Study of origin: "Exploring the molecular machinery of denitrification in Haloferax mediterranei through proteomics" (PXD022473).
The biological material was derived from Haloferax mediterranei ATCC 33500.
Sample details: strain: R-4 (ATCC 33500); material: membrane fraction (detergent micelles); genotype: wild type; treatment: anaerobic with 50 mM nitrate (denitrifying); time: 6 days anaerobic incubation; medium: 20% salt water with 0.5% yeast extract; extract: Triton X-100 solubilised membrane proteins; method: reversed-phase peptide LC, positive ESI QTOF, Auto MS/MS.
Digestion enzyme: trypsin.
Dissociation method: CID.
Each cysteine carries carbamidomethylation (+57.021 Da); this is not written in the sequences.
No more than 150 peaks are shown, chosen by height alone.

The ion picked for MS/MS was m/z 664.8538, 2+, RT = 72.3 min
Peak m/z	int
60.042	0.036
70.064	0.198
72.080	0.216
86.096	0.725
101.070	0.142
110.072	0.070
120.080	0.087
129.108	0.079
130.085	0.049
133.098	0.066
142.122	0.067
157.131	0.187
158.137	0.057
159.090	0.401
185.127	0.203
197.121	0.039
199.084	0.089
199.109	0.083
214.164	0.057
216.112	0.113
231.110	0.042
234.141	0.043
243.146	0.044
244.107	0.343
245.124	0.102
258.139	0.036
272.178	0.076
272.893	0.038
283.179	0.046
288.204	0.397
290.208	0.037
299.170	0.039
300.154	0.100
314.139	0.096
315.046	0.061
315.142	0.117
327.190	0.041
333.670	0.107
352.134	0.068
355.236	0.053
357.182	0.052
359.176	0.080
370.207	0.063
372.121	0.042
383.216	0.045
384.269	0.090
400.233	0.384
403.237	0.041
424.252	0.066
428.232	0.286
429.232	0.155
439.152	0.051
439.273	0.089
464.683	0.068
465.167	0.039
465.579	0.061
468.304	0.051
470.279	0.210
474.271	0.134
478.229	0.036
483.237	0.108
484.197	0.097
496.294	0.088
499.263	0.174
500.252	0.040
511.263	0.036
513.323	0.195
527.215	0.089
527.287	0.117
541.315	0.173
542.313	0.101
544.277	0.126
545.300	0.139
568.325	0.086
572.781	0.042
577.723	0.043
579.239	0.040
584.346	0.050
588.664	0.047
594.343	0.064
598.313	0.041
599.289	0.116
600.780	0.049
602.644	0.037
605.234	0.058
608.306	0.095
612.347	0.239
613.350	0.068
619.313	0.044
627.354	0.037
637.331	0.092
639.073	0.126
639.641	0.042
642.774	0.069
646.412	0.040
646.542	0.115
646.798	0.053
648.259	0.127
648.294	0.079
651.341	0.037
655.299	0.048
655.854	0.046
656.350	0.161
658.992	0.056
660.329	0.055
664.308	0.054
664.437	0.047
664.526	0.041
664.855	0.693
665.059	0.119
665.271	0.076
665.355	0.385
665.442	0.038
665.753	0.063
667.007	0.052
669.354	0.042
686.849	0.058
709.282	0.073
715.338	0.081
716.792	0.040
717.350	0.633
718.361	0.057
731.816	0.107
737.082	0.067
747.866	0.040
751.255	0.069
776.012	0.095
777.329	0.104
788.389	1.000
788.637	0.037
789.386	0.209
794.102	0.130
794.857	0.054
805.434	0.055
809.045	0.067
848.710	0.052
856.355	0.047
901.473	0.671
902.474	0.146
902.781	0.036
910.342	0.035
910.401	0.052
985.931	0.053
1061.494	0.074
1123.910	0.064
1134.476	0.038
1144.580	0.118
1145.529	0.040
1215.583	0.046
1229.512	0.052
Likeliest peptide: LAGWLAGDAADLR (almost certain)
Calculated mass: 1327.6884 Da
Intensity explained: 46%
Backbone bonds with an ion: 10 of 12
From protein: Cytidylate kinase (cmk, I3R7I0)
Organism: Haloferax mediterranei
Observed mass: 1327.693 Da
Order taken from the database: A10-D11, L12-R13
Peak annotations: 86.096 (L/I immonium), 157.131 (a2), 158.137 (a2 iso1), 159.090 (W immonium), 185.127 (b2), 216.112 (int GW-CO), 244.107 (int GW), 288.204 (y2), 300.154 (int ADL), 315.142 (int AGW), 359.176 (y7++), 400.233 (a4), 428.232 (b4), 429.232 (b4 iso1), 474.271 (y4), 527.287 (y5-H2O), 541.315 (b5), 544.277 (y10++), 545.300 (y5), 572.781 (y11++), 594.343 (b6-H2O), 608.306 (y12++), 612.347 (b6), 613.350 (b6 iso1), 655.854 (parent-H2O++), 656.350 (parent-NH3++), 660.329 (y6), 717.350 (y7), 788.389 (y8), 789.386 (y8 iso1), 901.473 (y9), 902.474 (y9 iso1), 1144.580 (y11)